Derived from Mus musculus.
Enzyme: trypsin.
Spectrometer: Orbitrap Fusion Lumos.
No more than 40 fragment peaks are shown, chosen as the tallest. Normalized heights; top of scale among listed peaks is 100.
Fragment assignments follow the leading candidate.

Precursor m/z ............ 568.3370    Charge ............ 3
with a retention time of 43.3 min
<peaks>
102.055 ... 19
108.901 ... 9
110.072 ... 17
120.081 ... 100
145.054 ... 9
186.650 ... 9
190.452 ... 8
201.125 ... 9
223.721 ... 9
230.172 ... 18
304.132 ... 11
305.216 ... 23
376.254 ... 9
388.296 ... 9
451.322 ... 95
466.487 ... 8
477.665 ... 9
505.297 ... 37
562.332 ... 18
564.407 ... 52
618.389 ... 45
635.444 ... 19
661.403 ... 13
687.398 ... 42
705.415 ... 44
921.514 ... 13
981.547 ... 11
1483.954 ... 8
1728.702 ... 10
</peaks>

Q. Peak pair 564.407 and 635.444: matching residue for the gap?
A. gap=71.037; residue=alanine (A); residue mass=71.037

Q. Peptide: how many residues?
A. It has 10 residues.

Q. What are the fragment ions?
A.
ion	m/z
y1 +K[TMTpro]	451.322
y2 +I	564.407
y3 +A	635.444
b2 +[TMTpro]-EA	505.297
b4 +LS	705.415
b4-H2O	687.398
b6-H2O	921.514
precursor-H2O 3+	562.332
int. LS	201.125
immonium E	102.055
immonium F	120.081
whole tag	305.216

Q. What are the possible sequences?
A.
1. [TMTpro]-EALSFSEAIK[TMTpro] (0.99)

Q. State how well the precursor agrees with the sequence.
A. Theory gives m/z 568.3339; the error is then +5.5 ppm.

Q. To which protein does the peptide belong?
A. Microtubule-actin cross-linking factor 1, isoforms 1/2/3/4 (Macf1, Q9QXZ0), residues 2543 to 2552.

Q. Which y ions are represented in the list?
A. y1, y2 and y3.

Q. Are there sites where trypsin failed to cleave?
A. No, none.